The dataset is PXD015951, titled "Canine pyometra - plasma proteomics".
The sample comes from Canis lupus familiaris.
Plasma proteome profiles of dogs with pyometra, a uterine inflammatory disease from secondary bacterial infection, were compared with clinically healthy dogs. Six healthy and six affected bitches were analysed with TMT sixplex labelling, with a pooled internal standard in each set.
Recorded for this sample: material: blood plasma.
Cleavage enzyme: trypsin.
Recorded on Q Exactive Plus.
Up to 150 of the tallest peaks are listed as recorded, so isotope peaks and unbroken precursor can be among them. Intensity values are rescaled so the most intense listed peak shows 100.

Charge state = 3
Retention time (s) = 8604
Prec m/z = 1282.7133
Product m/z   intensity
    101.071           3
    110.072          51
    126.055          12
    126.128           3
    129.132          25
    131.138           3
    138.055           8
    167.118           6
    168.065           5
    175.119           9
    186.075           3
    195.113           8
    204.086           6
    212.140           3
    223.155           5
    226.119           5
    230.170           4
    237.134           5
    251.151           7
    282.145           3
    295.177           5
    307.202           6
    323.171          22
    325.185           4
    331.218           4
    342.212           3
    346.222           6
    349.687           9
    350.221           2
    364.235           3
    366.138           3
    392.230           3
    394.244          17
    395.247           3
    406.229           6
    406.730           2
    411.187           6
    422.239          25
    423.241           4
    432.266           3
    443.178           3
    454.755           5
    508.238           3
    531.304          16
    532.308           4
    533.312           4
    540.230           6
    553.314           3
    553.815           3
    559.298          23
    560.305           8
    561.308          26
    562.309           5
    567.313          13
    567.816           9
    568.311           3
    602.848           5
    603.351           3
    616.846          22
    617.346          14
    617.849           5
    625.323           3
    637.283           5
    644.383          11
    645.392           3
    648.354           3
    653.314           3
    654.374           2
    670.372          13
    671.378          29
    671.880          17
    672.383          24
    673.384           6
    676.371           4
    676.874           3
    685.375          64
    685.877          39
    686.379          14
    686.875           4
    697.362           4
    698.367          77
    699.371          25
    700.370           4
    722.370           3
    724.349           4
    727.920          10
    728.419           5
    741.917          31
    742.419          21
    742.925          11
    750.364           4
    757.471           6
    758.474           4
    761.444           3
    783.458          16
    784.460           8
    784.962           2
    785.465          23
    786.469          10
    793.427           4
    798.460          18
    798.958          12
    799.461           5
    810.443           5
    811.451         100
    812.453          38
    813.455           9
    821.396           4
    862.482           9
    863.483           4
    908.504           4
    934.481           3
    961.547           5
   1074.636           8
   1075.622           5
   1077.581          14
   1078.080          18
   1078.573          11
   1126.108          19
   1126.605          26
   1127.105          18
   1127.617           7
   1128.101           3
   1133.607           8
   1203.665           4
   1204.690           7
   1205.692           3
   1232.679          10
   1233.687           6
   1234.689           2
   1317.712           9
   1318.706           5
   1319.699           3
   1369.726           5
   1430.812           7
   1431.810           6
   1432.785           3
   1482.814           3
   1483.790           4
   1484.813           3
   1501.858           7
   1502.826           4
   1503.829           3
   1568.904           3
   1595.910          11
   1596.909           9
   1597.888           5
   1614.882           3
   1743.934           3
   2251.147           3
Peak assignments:
  101.071 immonium Q
  110.072 immonium H
  126.128 tag reporter
  129.132 tag reporter
  131.138 tag reporter
  167.118 PP-CO internal
  175.119 y1
  195.113 PP internal
  223.155 HI-CO internal
  226.119 PQ internal
  230.170 intact tag
  237.134 VH internal
  251.151 HI internal
  282.145 PPS internal
  323.171 PPQ internal
  325.185 PQV internal
  331.218 b1
  349.687 b4 2+
  350.221 VHL internal
  364.235 HLL internal
  406.229 b5 2+
  406.730 b5 2+ 13C
  411.187 PPSE internal
  422.239 PPQV internal
  423.241 PPQV internal 13C
  432.266 b2
  443.178 PSEE internal
  454.755 b6 2+
  508.238 PPPSE internal
  540.230 PPSEE internal
  559.298 PPQVH internal
  560.305 PPQVH internal 13C
  561.308 b3
  562.309 b3 13C
  567.313 b8 2+
  567.816 b8 2+ 13C
  616.846 b9 2+
  617.346 b9 2+ 13C
  617.849 b9 2+ 13C2
  637.283 PPPSEE internal
  648.354 y5
  653.314 PPSEEL internal
  670.372 a4
  672.383 PPQVHL internal
  673.384 PPQVHL internal 13C
  676.371 b10-H2O 2+
  676.874 b10-H2O 2+ 13C
  685.375 b10 2+
  685.877 b10 2+ 13C
  686.379 b10 2+ 13C2
  686.875 b10 2+ 13C3
  698.367 b4
  699.371 b4 13C
  700.370 b4 13C2
  741.917 b11 2+
  742.419 b11 2+ 13C
  742.925 b11 2+ 13C2
  783.458 a5
  784.460 a5 13C
  798.460 b12 2+
  798.958 b12 2+ 13C
  799.461 b12 2+ 13C2
  811.451 b5
  812.453 b5 13C
  813.455 b5 13C2
  862.482 y7
  863.483 y7 13C
  908.504 b6
  961.547 y8
  1074.636 y9
  1077.581 y19 2+
  1078.080 y19 2+ 13C
  1078.573 y19 2+ 13C2
  1126.108 y20 2+
  1126.605 y20 2+ 13C
  1127.105 y20 2+ 13C2
  1133.607 b8
  1203.665 y10
  1204.690 a9
  1205.692 a9 13C
  1232.679 b9
  1233.687 b9 13C
  1234.689 b9 13C2
  1317.712 y11
  1318.706 y11 13C
  1319.699 y11 13C2
  1430.812 y12
  1431.810 y12 13C
  1482.814 b11
  1484.813 y13-NH3
  1595.910 b12
  1596.909 b12 13C
  1597.888 y14-NH3
Best candidate: (tmt)-TTEHIPPQVHLLPPPSEELALNELVTLTC(cam)LVR [99%]
Mods: a TMT 6/10/11-plex tag on the N-terminus and carbamidomethylation on C29
Chemical formula: C170[13C]4H286N43[15N]O51S
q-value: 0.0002
Observed mass: 3845.118 Da
Residues whose order the peaks leave open: P7-Q8, P14-A20, T26-L27, T28-V31